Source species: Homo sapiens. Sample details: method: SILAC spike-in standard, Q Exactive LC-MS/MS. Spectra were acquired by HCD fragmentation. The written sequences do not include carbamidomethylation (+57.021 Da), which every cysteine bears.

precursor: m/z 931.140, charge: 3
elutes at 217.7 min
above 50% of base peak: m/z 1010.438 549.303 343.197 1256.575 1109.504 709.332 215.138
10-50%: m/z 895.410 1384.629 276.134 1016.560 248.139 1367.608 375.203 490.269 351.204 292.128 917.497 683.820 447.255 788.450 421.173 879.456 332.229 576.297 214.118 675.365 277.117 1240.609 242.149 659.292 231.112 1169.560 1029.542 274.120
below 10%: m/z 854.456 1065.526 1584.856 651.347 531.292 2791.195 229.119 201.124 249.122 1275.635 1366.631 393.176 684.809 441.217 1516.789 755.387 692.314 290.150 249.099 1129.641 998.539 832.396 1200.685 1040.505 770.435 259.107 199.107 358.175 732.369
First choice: VNAAIAATKSRHSVQFVDWCPTGFK via the M+1 peak (confidence 0.75); else VNAAIAATKSRHSVQ[Deamidated]FVDWCPTGFK (confidence 0.05); else VN[Deamidated]AAIAATKSRHSVQFVDWCPTGFK (confidence 0.05)
Protein match: Tubulin alpha chain-like 3 (TUBAL3, A6NHL2); Location: 335-359; Species: Homo sapiens
Annotated peaks, assuming the first:
351.204  y3
549.303  y5
709.332  y6
895.410  y7
1010.438  y8
1109.504  y9
1256.575  y10
1384.629  y11
214.118  b2
531.292  y5-18
1366.631  y11-18
1367.608  y11-17
683.820  y11-18^2+
1240.609  b23-17^2+
199.107  internal PT
248.139  internal QF-28
276.134  internal QF
375.203  internal VQF